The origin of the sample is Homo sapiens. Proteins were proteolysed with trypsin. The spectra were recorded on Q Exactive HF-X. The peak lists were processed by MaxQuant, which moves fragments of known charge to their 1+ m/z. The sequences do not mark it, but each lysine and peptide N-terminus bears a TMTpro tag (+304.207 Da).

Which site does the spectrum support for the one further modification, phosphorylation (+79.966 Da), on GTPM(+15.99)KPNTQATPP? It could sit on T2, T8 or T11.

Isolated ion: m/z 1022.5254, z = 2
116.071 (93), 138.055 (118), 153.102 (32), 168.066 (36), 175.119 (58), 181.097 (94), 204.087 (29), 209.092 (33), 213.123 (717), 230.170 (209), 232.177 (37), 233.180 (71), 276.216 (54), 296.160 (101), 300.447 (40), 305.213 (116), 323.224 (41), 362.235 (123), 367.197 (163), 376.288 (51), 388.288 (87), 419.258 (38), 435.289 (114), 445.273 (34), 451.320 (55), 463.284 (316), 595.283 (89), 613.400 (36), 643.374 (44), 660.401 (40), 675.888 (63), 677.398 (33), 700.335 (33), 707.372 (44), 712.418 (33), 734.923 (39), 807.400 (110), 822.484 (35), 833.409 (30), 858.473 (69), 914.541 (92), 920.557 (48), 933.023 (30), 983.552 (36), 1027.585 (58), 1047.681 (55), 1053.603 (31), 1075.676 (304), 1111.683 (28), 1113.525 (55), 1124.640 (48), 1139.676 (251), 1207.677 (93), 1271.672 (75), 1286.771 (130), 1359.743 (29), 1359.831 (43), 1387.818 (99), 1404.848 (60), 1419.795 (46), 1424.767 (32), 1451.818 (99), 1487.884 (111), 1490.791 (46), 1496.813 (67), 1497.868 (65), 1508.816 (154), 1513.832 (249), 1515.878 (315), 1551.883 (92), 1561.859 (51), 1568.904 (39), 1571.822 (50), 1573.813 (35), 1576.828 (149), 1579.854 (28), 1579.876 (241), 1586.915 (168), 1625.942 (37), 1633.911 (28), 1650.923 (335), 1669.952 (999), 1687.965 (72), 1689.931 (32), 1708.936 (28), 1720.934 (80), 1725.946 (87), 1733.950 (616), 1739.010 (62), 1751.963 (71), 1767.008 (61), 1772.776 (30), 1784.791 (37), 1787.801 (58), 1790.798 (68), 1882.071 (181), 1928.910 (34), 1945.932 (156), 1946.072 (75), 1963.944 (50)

With the modification at T11, the peptide reads GTPM(+15.99)KPNTQAT(+79.97)PP. b8 at 1451.818, b9 at 1579.876 and b10 at 1650.923 can be explained by T11 but not by T8. Ion evidence (b2 at 463.284, b5 at 1139.676 and b10 at 1650.923) fits T11, not T2.

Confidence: secure
Peak identities: 116.07 = y1, 213.12 = y2, 296.16 = y3-H3PO4, 305.21 = whole tag, 362.24 = b1, 367.20 = y4-H3PO4, 435.29 = a2, 445.27 = b2-H2O, 463.28 = b2, 643.37 = b4-CH4SO, 675.89 = b7 2+, 677.40 = internal-PM(+15.99)K, 707.37 = b4, 807.40 = y8-H3PO4, 1075.68 = b5-CH4SO, 1111.68 = a5, 1139.68 = b5, 1286.77 = b7-CH4SO, 1387.82 = b8-CH4SO, 1451.82 = b8, 1515.88 = b9-CH4SO, 1551.88 = a9, 1561.86 = b9-H2O, 1579.88 = b9, 1586.92 = b10-CH4SO, 1650.92 = b10, 1733.95 = b11-H3PO4